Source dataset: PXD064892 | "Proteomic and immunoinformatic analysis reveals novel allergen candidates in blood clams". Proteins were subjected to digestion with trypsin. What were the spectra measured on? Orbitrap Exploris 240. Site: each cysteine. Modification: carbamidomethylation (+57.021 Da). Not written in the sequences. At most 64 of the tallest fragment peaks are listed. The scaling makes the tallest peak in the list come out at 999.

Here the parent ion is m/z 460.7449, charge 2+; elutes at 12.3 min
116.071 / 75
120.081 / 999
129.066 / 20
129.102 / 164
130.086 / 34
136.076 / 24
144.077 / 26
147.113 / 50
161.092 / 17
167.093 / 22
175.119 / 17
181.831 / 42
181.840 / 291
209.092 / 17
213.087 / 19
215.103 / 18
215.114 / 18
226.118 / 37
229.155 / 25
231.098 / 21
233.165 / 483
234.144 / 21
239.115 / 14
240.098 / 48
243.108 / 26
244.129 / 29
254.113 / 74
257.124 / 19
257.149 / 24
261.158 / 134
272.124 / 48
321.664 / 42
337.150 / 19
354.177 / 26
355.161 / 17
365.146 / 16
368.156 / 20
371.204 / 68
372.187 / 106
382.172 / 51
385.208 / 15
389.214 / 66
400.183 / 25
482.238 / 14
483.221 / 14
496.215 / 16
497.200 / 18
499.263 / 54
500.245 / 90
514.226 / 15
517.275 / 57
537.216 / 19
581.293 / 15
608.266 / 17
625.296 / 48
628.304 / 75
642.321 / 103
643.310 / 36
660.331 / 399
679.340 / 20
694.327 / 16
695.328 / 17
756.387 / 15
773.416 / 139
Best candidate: FLE[Methyl]QQNK
Match probability: 90%
Chemical formula: C41H65N11O13
Calculated monoisotopic mass: 919.4763 Da
Error: -1.2 ppm
Explained intensity: 75%
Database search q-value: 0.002
Fragment annotation:
116.071 / 75 <n/a>
120.081 / 999 <immonium F>
129.066 / 20 <n/a>
129.102 / 164 <y1-H2O>
130.086 / 34 <y1-NH3>
136.076 / 24 <n/a>
144.077 / 26 <n/a>
147.113 / 50 <y1>
161.092 / 17 <n/a>
167.093 / 22 <n/a>
175.119 / 17 <n/a>
181.831 / 42 <n/a>
181.840 / 291 <n/a>
209.092 / 17 <n/a>
213.087 / 19 <n/a>
215.103 / 18 <n/a>
215.114 / 18 <int(QN-CO)>
226.118 / 37 <n/a>
229.155 / 25 <int(LE[Methyl]-CO)>
231.098 / 21 <n/a>
233.165 / 483 <a2>
234.144 / 21 <n/a>
239.115 / 14 <n/a>
240.098 / 48 <n/a>
243.108 / 26 <int(QN)>
244.129 / 29 <y2-NH3>
254.113 / 74 <int(E[Methyl]Q-H2O)>
257.124 / 19 <int(QQ)>
257.149 / 24 <int(LE[Methyl])>
261.158 / 134 <b2>
272.124 / 48 <int(E[Methyl]Q)>
321.664 / 42 <y5-H2O++>
337.150 / 19 <n/a>
354.177 / 26 <n/a>
355.161 / 17 <n/a>
365.146 / 16 <n/a>
368.156 / 20 <n/a>
371.204 / 68 <y3-H2O>
372.187 / 106 <y3-NH3>
382.172 / 51 <int(E[Methyl]QQ-H2O)>
385.208 / 15 <int(LE[Methyl]Q)>
389.214 / 66 <y3>
400.183 / 25 <int(E[Methyl]QQ)>
482.238 / 14 <n/a>
483.221 / 14 <n/a>
496.215 / 16 <n/a>
497.200 / 18 <n/a>
499.263 / 54 <y4-H2O>
500.245 / 90 <y4-NH3>
514.226 / 15 <int(E[Methyl]QQN)>
517.275 / 57 <y4>
537.216 / 19 <n/a>
581.293 / 15 <n/a>
608.266 / 17 <n/a>
625.296 / 48 <n/a>
628.304 / 75 <n/a>
642.321 / 103 <b5-H2O>
643.310 / 36 <b5-NH3>
660.331 / 399 <b5>
679.340 / 20 <n/a>
694.327 / 16 <n/a>
695.328 / 17 <n/a>
756.387 / 15 <y6-NH3>
773.416 / 139 <y6>